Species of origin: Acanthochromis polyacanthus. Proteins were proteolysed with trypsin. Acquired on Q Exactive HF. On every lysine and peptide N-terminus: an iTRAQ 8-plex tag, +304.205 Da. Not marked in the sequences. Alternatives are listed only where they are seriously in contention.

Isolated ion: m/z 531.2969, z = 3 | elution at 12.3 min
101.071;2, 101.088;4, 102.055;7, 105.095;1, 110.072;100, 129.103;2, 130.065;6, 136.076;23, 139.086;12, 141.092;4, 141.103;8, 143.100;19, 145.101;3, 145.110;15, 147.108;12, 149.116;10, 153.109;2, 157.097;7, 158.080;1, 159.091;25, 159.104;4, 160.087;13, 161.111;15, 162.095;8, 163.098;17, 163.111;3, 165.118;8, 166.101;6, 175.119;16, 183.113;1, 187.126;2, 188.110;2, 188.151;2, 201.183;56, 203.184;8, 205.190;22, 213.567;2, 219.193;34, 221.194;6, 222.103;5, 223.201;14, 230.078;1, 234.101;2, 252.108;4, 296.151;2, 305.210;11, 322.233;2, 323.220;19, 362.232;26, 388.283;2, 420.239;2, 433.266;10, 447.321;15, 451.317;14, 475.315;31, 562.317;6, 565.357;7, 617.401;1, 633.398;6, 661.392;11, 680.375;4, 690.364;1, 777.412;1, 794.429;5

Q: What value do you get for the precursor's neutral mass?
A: 1590.869 Da; that is (m/z − 1.00728) times 3.

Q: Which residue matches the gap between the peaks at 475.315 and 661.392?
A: The gap equals 186.077 and corresponds to tryptophan (W), which has a residue mass of 186.079.

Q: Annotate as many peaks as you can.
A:
110.072  immonium H
475.315  b2
362.232  b1
159.091  immonium W
447.321  a2
451.317  y1
305.210  intact tag
661.392  b3
565.357  y2
633.398  a3
794.429  y4

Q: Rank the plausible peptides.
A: GIWHNDNK
Probability correct: 99%

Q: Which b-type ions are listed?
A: b1, b2 and b3.

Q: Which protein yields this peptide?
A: creatine kinase (CKB, A0A3Q1GU17), residues 275 to 282 (shared; other genes: 3).

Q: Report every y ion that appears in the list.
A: y1, y2 and y4.